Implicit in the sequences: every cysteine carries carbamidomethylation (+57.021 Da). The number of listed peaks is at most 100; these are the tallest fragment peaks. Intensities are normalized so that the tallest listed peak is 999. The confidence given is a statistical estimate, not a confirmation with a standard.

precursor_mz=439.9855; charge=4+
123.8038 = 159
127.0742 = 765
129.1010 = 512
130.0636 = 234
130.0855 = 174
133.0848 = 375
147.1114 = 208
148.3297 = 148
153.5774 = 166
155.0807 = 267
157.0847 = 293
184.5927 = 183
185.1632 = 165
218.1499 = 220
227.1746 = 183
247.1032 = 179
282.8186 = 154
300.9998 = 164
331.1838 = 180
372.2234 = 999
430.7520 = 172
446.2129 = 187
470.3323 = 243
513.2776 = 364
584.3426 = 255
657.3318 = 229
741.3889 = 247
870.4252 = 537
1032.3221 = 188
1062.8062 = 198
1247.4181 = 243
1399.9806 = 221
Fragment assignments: y1-18 = 129.1010 | y1-17 = 130.0855 | y1 = 147.1114 | y2 = 218.1499 | y4 = 372.2234 | b4 = 513.2776 | y7-18 = 657.3318 | b6 = 741.3889 | b7 = 870.4252
Best hit: LRENVEELVATMPGAK
How sure: 90%
Modified residues: none
Chemical formula: C75H129N21O25S
Calculated mass: 1755.9189 Da
Source protein: Enoyl-[acyl-carrier-protein] reductase [NADH] (fabI, A0A0K2G6S1)
Residues: 43-58
Species: Nitrospira moscoviensis
Neutral mass: 1755.913 Da
Stretches of unproven order: L1-N4, V5-E6, L8-M12, P13-G14

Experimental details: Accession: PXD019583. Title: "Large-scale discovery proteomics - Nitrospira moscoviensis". Sample species: Nitrospira moscoviensis. Recorded for this sample: run type: fraction series; strain: M-1; genome: NZ_CP011801.1; material: cells; medium: NOB mineral salts medium with nitrite; setting: membrane bioreactor, steady state; extract: soluble protein fraction, high pH reversed-phase fractionated; fraction: high pH fraction 5. Digestion enzyme: trypsin. Instrument = Q Exactive.